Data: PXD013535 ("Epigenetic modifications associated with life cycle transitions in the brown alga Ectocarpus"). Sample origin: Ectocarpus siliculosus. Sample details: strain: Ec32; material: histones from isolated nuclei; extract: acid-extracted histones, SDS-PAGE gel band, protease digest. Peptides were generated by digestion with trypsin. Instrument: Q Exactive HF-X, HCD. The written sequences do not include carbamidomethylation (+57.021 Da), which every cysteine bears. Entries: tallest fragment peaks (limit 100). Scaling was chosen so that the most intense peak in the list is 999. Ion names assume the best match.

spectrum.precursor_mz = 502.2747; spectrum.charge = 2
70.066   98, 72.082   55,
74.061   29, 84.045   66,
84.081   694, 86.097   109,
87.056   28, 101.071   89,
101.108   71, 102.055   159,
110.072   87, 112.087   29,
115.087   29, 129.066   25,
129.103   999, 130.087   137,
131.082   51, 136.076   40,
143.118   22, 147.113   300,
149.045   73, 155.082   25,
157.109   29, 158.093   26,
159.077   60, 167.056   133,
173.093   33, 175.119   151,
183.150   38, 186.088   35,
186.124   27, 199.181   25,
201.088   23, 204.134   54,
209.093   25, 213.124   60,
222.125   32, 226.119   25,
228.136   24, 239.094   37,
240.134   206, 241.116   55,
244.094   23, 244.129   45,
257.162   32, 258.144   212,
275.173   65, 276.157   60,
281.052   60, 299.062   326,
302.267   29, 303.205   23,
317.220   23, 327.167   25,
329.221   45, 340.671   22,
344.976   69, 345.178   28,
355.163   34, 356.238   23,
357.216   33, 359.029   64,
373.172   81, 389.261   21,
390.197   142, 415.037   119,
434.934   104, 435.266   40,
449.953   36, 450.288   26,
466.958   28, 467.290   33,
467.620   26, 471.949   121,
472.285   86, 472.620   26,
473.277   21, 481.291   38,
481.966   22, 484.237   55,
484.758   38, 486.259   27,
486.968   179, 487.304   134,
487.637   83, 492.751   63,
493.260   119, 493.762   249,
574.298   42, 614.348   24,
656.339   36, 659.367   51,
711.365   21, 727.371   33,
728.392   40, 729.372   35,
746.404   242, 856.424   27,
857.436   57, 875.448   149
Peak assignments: 72.082 Imm-V; 84.045 Imm-E-H2O; 84.081 Imm-K-NH3; 101.108 a1; 102.055 Imm-E; 129.103 y1-H2O; 130.087 y1-NH3; 147.113 y1; 186.124 y2-H2O; 204.134 y2; 240.134 b2-H2O; 241.116 b2-NH3; 244.094 int DAG; 257.162 y3-H2O; 258.144 b2; 275.173 y3; 329.221 a3; 357.216 b3; 373.172 y4-NH3; 390.197 y4; 467.290 b4-H2O; 486.259 int EVKE; 493.260 precursor-H2O(2+); 493.762 precursor-NH3(2+); 614.348 b5; 711.365 b6-H2O; 728.392 y7-H2O; 729.372 b6; 746.404 y7; 857.436 b8; 875.448 y8
Possible sequences:
  KEVKEDAGK | 0.75
Precursor neutral mass: 1002.535 Da